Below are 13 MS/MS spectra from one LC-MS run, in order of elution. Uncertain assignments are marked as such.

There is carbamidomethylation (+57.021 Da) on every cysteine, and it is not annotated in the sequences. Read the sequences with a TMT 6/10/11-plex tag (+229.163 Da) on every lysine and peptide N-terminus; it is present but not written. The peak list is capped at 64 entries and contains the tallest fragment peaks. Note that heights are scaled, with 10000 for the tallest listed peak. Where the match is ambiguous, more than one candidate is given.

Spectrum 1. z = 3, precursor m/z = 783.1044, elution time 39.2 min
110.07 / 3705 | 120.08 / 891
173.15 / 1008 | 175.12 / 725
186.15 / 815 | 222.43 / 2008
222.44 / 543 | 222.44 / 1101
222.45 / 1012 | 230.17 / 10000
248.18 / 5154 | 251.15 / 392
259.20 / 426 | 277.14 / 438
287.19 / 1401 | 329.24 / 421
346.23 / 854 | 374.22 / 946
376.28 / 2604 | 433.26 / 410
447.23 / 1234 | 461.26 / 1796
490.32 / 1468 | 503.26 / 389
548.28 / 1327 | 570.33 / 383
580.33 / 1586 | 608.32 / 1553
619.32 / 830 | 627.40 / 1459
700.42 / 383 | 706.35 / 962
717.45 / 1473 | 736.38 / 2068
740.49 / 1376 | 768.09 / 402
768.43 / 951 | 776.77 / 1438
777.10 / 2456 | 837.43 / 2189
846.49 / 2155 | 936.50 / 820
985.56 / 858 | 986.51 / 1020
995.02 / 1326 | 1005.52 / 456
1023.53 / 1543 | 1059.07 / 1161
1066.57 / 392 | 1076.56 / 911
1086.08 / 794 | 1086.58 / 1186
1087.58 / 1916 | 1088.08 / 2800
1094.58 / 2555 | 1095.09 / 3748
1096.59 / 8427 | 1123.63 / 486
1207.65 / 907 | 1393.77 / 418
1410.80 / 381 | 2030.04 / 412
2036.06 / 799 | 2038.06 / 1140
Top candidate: GSSFQTVSALHRENLNK with an M+1 precursor (confidence 99%)
Modified residues: only the fixed ones
Elemental formula: C96[13C]8H170N28[15N]2O31
Share of listed intensity explained: 48%
Bonds covered: 13 of 16
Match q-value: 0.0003
What each peak is:
mz,ion
110.07,immonium H
120.08,immonium F
230.17,whole tag
259.20,a1+
287.19,b1+
346.23,a2+
374.22,b2+
376.28,y1+
433.26,a3+
461.26,b3+
490.32,y2+
570.33,y7++
580.33,a4+
608.32,b4+
700.42,y4-NH3+
717.45,y4+
736.38,b5+
776.77,prec-H2O+++
777.10,prec-NH3+++
837.43,b6+
846.49,y5+
936.50,b7+
985.56,y6-NH3+
1005.52,b8-H2O+
1023.53,b8+
1076.56,b9-H2O+
1207.65,b10+
1393.77,y10-NH3+
1410.80,y10+

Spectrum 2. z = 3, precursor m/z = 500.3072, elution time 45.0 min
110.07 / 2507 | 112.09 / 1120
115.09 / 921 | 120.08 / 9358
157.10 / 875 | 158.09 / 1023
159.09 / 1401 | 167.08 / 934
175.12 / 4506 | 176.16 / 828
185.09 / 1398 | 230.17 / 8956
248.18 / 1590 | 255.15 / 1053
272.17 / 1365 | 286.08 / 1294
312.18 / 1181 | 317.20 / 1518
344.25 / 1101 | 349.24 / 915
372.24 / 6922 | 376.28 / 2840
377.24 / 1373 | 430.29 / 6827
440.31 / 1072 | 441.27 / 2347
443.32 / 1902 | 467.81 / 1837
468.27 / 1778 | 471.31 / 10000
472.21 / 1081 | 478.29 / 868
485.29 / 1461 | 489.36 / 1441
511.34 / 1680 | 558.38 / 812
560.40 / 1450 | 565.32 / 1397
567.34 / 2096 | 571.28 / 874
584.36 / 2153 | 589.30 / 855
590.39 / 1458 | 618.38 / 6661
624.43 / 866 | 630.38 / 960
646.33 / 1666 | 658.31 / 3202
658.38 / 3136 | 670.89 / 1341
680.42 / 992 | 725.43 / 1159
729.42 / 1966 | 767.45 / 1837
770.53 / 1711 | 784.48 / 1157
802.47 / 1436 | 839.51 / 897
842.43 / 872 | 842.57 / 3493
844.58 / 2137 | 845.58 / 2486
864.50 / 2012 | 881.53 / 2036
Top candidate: TGGGRAALALQPR with an M+2 precursor (confidence 45%); alternatively SISTSVYKR (confidence 5%)
More than one peptide fits the precursor and some of the fragments.
What each peak is for the leading candidate:
mz,ion
112.09,immonium R-NH3
158.09,y1-NH3+
175.12,y1+
230.17,whole tag
255.15,y2-NH3+
272.17,y2+
584.36,y5+
630.38,a5+
658.38,b5+
680.42,y6-NH3+
729.42,b6+
839.51,y8+

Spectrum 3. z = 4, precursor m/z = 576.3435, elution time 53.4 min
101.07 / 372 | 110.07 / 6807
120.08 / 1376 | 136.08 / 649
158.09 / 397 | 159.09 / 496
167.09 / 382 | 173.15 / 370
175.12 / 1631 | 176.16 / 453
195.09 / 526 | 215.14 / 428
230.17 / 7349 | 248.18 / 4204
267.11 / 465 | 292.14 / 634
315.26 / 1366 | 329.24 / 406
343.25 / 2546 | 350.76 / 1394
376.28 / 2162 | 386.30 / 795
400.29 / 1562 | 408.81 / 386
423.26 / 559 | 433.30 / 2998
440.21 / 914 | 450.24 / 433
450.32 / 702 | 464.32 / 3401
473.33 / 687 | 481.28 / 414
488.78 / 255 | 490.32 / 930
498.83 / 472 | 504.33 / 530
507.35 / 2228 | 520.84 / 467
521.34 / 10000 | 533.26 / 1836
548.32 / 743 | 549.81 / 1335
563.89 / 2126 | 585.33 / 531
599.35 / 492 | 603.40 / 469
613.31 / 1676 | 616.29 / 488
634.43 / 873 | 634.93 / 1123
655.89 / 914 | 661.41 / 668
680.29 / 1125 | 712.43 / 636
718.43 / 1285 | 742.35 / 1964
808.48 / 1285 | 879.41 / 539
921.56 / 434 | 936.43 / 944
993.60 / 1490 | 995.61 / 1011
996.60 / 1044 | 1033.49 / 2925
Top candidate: LKVQNLLPGHEYQFR with an M+2 precursor (confidence 99%)
Modified residues: only the fixed ones
Elemental formula: C101[13C]8H172N26[15N]2O26
Share of listed intensity explained: 58%
Bonds covered: 12 of 14
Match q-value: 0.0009
Protein match: Titin (Ttn, A2ASS6)
What each peak is:
mz,ion
101.07,immonium Q
110.07,immonium H
120.08,immonium F
136.08,immonium Y
158.09,y1-NH3+
167.09,internal-GH-CO
175.12,y1+
195.09,internal-GH
230.17,whole tag
267.11,internal-HE
292.14,internal-PGH
315.26,a1+
343.25,b1+
350.76,b2++
400.29,b3++
440.21,y6++
450.24,y3+
464.32,b4++
521.34,b5++
613.31,y4+
634.43,b7++
634.93,b7++ isotope
742.35,y5+
879.41,y6+
936.43,y7+
1033.49,y8+

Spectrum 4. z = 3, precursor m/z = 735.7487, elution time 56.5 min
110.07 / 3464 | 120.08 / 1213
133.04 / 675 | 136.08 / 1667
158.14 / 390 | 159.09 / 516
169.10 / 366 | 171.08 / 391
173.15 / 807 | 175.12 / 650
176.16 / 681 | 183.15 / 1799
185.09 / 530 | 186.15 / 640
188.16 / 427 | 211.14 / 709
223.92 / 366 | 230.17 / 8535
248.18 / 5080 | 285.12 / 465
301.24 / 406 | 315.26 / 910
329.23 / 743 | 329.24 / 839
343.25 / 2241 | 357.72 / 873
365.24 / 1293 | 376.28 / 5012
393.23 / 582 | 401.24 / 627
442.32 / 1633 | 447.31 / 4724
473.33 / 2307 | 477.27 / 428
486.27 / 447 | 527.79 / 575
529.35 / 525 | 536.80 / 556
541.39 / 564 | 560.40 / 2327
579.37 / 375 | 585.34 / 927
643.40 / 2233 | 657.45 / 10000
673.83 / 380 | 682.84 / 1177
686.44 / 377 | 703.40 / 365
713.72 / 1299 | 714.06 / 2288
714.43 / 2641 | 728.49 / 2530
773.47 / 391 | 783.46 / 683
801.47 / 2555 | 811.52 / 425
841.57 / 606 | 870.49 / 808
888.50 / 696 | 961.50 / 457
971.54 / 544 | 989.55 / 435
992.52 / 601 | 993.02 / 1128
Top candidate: SNRPVSADGNYRPLAK with an M+2 precursor (confidence 60%)
What each peak is:
mz,ion
136.08,immonium Y
230.17,whole tag
329.23,y4++
376.28,y1+
447.31,y2+
560.40,y3+
657.45,y4+

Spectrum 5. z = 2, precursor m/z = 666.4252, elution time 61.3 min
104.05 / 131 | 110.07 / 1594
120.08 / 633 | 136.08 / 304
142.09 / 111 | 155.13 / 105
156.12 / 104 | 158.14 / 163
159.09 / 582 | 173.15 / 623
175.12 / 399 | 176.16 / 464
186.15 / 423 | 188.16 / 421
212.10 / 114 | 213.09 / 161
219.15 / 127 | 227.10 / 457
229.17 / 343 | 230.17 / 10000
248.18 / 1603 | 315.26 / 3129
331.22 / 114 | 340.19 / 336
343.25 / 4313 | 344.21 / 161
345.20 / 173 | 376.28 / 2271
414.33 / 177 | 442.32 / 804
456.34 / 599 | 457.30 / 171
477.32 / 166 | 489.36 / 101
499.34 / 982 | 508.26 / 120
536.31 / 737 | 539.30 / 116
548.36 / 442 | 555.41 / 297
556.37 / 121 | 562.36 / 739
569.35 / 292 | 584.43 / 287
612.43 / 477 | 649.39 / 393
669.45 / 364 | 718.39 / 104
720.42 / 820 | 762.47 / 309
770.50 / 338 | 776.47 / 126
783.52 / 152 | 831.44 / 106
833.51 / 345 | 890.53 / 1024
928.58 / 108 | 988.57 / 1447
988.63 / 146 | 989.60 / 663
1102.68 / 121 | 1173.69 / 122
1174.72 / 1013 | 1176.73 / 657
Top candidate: IVGLGTWK (confidence 95%)
Modified residues: only the fixed ones
Elemental formula: C58[13C]8H108N12[15N]2O14
Share of listed intensity explained: 62%
Bonds covered: 7 of 7
What each peak is:
mz,ion
159.09,immonium W
230.17,whole tag
315.26,a1+
343.25,b1+
376.28,y1+
414.33,a2+
442.32,b2+
499.34,b3+
562.36,y2+
584.43,a4+
612.43,b4+
669.45,b5+
720.42,y4+
770.50,b6+
833.51,y5+
890.53,y6+
989.60,y7+

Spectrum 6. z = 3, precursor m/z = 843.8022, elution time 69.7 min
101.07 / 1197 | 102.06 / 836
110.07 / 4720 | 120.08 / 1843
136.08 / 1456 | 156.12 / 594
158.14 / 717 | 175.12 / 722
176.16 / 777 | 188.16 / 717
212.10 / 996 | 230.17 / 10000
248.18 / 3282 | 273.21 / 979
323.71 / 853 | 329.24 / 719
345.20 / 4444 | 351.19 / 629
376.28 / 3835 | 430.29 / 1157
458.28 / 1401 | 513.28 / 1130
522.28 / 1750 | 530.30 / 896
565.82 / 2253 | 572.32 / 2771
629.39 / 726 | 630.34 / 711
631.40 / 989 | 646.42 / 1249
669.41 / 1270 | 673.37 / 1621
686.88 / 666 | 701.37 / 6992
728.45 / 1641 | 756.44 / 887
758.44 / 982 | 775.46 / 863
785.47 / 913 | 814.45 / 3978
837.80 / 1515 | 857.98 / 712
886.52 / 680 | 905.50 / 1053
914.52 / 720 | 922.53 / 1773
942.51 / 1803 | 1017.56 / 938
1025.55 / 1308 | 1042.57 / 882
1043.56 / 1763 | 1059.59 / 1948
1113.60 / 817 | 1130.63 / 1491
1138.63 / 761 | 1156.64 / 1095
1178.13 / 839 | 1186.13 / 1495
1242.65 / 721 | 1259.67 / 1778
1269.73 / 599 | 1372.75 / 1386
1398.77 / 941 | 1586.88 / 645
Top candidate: DLNELQTLIEAHFENRK with an M+1 precursor (confidence 99%)
Modified residues: only the fixed ones
Elemental formula: C106[13C]8H184N28[15N]2O34
Share of listed intensity explained: 76%
Bonds covered: 15 of 16
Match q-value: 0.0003
Protein match: Troponin T, cardiac muscle (Tnnt2, P50752)
What each peak is:
mz,ion
101.07,immonium Q
102.06,immonium E
110.07,immonium H
120.08,immonium F
230.17,whole tag
323.71,y3++
345.20,b1+
376.28,y1+
430.29,a2+
458.28,b2+
530.30,y6++
565.82,y7++
572.32,b3+
629.39,y3-NH3+
630.34,y8++
646.42,y3+
673.37,a4+
686.88,y9++
701.37,b4+
758.44,y4-NH3+
775.46,y4+
814.45,b5+
837.80,prec-NH3+++
857.98,y12++
905.50,y5-NH3+
914.52,y13++
922.53,y5+
942.51,b6+
1025.55,b7-H2O+
1042.57,y6-NH3+
1043.56,b7+
1059.59,y6+
1113.60,y7-NH3+
1130.63,y7+
1138.63,b8-H2O+
1156.64,b8+
1242.65,y8-NH3+
1259.67,y8+
1269.73,b9+
1372.75,y9+
1398.77,b10+
1586.88,y11+

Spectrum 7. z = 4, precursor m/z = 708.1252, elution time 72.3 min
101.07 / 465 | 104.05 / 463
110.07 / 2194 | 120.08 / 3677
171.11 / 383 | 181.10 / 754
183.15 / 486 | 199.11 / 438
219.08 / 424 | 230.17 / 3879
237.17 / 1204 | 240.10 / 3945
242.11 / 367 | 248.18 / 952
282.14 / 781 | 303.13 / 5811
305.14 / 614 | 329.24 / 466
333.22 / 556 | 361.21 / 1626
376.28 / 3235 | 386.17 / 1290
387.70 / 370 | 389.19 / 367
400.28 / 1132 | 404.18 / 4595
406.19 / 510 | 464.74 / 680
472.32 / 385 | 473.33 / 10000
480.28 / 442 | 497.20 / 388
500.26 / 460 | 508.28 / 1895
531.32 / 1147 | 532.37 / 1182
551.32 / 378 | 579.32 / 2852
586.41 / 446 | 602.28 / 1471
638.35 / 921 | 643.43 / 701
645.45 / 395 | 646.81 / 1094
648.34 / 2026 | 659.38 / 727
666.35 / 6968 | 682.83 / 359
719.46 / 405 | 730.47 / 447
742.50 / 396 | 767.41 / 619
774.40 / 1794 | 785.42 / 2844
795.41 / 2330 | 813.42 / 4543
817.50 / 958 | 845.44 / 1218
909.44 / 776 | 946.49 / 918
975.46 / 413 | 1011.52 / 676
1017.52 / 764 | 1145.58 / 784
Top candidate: FGIEAFSDCLRYEMHPLGVK with an M+2 precursor (confidence 55%); alternatively MPRCPAGAM[Oxidation]DEGPVDLRTRPK with an M+1 precursor (confidence 15%)
More than one peptide fits the precursor and some of the fragments.
What each peak is for the leading candidate:
mz,ion
104.05,immonium M
110.07,immonium H
120.08,immonium F
230.17,whole tag
376.28,y1+
532.37,y3+
645.45,y4+
742.50,y5+
909.44,b13++

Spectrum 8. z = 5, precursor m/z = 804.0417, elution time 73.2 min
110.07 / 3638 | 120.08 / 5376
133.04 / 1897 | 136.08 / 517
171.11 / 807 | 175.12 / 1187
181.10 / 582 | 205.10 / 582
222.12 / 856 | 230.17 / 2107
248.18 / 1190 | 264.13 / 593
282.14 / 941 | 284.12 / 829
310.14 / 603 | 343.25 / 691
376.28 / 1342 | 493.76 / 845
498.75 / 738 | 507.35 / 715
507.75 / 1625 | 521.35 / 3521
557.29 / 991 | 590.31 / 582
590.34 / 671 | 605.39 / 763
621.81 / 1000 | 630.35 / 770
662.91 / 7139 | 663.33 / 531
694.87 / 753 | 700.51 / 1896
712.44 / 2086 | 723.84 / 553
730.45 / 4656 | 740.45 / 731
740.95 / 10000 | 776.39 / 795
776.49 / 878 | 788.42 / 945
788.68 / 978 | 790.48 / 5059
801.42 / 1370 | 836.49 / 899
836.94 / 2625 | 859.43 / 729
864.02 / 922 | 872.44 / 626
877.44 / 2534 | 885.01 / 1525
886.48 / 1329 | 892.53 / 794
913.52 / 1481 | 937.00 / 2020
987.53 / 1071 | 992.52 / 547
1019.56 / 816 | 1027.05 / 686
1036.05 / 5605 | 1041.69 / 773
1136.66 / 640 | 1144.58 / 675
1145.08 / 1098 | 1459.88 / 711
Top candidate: LKPPFPADVGVFGCPTTVANVETVAVSPTICRR with an M+2 precursor (confidence 99%)
Modified residues: only the fixed ones
Elemental formula: C174[13C]8H295N45[15N]2O50S2
Share of listed intensity explained: 64%
Bonds covered: 19 of 32
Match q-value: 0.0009
Protein match: NADH dehydrogenase [ubiquinone] flavoprotein 1, mitochondrial (Ndufv1, Q91YT0)
What each peak is:
mz,ion
120.08,immonium F
133.04,immonium C(cam)
171.11,internal-VA
175.12,y1+
205.10,internal-FG
230.17,whole tag
284.12,internal-PAD
343.25,b1+
521.35,b5++
605.39,b7++
630.35,y11++
662.91,b8++
694.87,y12++
700.51,b2+
712.44,b9++
740.95,b10++
790.48,b11++
801.42,y14++
836.94,y15++
864.02,b12++
872.44,y7-NH3+
886.48,y16++
892.53,b13++
937.00,y17++
987.53,y18++
1027.05,y19-H2O++
1036.05,y19++
1041.69,b5+
1144.58,y21++
1145.08,y21++ isotope

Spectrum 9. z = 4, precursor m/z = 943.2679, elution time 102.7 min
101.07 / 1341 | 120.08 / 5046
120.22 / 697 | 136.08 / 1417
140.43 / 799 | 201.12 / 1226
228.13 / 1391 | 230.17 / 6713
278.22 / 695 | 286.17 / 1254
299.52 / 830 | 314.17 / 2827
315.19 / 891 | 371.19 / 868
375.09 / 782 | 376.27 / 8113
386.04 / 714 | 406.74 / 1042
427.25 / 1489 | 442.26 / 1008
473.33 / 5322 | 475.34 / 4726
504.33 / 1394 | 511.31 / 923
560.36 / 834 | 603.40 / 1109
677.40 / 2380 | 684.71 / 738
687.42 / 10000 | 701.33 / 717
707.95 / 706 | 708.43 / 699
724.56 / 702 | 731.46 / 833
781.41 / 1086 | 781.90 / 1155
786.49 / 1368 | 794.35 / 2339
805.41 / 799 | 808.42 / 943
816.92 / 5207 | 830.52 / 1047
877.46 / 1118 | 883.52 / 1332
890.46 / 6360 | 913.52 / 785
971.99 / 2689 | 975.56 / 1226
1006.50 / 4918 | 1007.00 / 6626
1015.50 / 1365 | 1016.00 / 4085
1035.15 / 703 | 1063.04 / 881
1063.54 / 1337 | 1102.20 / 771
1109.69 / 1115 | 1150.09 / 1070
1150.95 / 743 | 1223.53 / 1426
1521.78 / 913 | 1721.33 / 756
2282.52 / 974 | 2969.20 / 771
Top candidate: ASLDRPFTDLESAFYSIVGLSSLGVQVPDVK with an M+1 precursor (confidence 85%)
Modified residues: only the fixed ones
Elemental formula: C166[13C]8H276N38[15N]2O52
Share of listed intensity explained: 67%
Bonds covered: 10 of 30
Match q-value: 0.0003
Protein match: Dolichyl-diphosphooligosaccharide--protein glycosyltransferase subunit 2 (Rpn2, Q9DBG6)
What each peak is:
mz,ion
101.07,immonium Q
120.08,immonium F
136.08,immonium Y
201.12,internal-SL
228.13,internal-VQ
230.17,whole tag
376.27,y1+
473.33,a3+
475.34,y2+
687.42,y4+
781.41,b12++
781.90,b12++ isotope
786.49,y5+
808.42,b13-NH3++
816.92,b13++
890.46,b14++
971.99,b15++
1006.50,b16-H2O++
1007.00,b16-H2O++ isotope
1015.50,b16++
1016.00,b16++ isotope
1063.04,b17-H2O++
1063.54,b17-NH3++
1150.09,b19++

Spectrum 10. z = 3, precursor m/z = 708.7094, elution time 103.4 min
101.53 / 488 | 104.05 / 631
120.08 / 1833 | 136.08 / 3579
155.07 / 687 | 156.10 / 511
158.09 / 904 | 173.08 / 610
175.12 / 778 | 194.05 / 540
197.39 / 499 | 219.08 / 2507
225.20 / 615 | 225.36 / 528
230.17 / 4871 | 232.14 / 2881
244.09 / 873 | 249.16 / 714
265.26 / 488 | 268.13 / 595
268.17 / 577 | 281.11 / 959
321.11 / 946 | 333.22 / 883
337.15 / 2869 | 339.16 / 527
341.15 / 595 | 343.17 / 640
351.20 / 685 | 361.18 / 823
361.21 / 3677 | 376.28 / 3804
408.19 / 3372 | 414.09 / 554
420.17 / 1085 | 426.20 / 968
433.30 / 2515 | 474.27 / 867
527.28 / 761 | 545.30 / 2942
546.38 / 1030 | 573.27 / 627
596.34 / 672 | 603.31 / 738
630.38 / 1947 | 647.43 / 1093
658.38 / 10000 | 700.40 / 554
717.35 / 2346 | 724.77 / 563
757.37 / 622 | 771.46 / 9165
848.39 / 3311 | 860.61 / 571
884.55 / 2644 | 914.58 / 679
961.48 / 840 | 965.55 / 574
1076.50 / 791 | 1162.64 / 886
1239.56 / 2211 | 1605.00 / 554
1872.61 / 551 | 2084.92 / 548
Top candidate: MPSLIIYDIMNELEGR with an M+1 precursor (confidence 99%)
Modified residues: only the fixed ones
Elemental formula: C91[13C]4H156N21[15N]O28S2
Share of listed intensity explained: 61%
Bonds covered: 14 of 15
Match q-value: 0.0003
Protein match: Small ribosomal subunit protein mS39 (Ptcd3, Q14C51)
What each peak is:
mz,ion
104.05,immonium M
136.08,immonium Y
158.09,y1-NH3+
175.12,y1+
230.17,whole tag
232.14,y2+
244.09,internal-NE
333.22,a1+
343.17,y3-H2O+
361.18,y3+
361.21,b1+
474.27,y4+
527.28,b3-H2O+
545.30,b3+
603.31,y5+
630.38,a4+
658.38,b4+
717.35,y6+
771.46,b5+
848.39,y7+
884.55,b6+
961.48,y8+
1076.50,y9+
1162.64,b8+
1239.56,y10+

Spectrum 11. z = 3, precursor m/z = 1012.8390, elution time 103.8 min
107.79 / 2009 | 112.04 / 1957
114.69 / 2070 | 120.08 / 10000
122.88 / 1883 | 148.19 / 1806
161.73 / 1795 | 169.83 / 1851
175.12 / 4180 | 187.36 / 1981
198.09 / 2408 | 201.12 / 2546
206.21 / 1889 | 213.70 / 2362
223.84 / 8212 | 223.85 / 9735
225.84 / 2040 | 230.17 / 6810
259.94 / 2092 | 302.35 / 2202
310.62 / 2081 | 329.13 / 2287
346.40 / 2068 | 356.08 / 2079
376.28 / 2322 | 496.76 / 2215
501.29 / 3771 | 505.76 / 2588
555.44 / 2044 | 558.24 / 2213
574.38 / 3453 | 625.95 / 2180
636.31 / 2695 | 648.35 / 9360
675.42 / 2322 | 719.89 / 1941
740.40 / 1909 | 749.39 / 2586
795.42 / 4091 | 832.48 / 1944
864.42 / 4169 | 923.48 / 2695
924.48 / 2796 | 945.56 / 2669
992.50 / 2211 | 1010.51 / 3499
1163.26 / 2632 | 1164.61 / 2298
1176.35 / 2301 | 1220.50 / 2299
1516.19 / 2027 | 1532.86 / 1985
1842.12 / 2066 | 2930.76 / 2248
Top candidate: DVGFFQSLAGLMQSCSVLDLNAFER with an M+3 precursor (confidence 80%); alternatively DVGFFQSLAGLMQ[Deamidated]SCSVLDLNAFER with an M+2 precursor (confidence 10%)
Either deamidation, or the instrument picked a heavier isotope.
Protein match: Ryanodine receptor 2 (Ryr2, E9Q401)
What each peak is for the leading candidate:
mz,ion
120.08,immonium F
175.12,y1+
230.17,whole tag
501.29,b3+
636.31,y5+
648.35,b4+
749.39,y6+
795.42,b5+
864.42,y7+
923.48,b6+
924.48,b6+ isotope
992.50,b7-H2O+
1010.51,b7+

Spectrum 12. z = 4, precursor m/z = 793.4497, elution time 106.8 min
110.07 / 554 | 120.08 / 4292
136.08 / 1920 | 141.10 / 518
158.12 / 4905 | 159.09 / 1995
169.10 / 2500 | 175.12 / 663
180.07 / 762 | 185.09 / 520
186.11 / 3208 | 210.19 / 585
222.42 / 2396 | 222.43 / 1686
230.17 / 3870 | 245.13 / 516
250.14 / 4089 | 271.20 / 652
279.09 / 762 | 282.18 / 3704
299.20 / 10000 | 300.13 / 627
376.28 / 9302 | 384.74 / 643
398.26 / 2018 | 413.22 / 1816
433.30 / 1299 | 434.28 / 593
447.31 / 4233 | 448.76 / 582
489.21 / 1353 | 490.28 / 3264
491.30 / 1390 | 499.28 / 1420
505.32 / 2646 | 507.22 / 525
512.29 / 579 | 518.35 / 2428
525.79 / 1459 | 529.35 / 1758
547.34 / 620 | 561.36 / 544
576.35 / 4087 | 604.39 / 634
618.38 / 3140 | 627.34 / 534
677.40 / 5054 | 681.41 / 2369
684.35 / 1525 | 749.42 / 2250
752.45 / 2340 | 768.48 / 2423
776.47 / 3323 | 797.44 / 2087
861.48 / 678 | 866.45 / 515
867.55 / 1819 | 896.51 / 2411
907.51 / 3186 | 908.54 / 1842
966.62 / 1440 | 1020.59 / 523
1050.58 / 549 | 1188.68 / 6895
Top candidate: SLVPAAVVWLSYGVSSSYVLADAIDK with an M+2 precursor (confidence 90%)
Modified residues: only the fixed ones
Elemental formula: C142[13C]8H236N30[15N]2O42
Share of listed intensity explained: 20%
Bonds covered: 8 of 25
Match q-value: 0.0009
Protein match: Mitochondrial fission process protein 1 (Mtfp1, Q9CRB8)
What each peak is:
mz,ion
136.08,immonium Y
159.09,immonium W
230.17,whole tag
376.28,y1+
491.30,y2+
529.35,b3+
604.39,y3+
768.48,b6+
861.48,y6+
867.55,b7+
966.62,b8+

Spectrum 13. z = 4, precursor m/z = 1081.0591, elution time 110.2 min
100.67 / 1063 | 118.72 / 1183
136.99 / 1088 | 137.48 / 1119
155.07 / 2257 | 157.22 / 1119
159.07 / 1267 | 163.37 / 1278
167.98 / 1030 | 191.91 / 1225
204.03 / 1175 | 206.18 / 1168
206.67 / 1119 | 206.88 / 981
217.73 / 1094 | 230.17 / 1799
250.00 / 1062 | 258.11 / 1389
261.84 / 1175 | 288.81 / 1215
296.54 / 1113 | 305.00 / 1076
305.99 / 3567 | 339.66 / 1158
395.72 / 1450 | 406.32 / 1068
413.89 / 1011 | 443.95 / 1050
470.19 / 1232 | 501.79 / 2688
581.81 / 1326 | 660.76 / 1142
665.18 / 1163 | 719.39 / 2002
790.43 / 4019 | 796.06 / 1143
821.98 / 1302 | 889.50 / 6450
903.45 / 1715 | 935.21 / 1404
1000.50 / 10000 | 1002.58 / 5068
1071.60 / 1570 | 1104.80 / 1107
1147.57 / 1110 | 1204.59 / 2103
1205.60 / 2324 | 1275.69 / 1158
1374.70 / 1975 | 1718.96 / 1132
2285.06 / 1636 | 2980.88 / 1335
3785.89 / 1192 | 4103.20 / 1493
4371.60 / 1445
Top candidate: FVNEAVLCLQEGILATPAEGDIGAVFGLGFPPCLGGPFR with an M+3 precursor (confidence 50%); alternatively FVNEAVLCLQ[Deamidated]EGILATPAEGDIGAVFGLGFPPCLGGPFR with an M+2 precursor (confidence 40%)
Either deamidation, or the instrument picked a heavier isotope.
Protein match: Trifunctional enzyme subunit alpha, mitochondrial (Hadha, Q8BMS1)
What each peak is for the leading candidate:
mz,ion
230.17,whole tag
258.11,internal-AEG
470.19,internal-PAEGD
719.39,b4+
790.43,b5+
889.50,b6+
903.45,y8+
1000.50,y9+
1002.58,b7+
1147.57,y10+
1204.59,y11+
1205.60,y11+ isotope
1275.69,b9+
1374.70,y13+

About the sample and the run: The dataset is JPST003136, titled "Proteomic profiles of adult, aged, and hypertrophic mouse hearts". The origin of the sample is Mus musculus. Experimental condition: strain: C57BL/6J; material: heart left ventricle. Protease: trypsin. The spectra come from Q Exactive, and fragmentation was by HCD.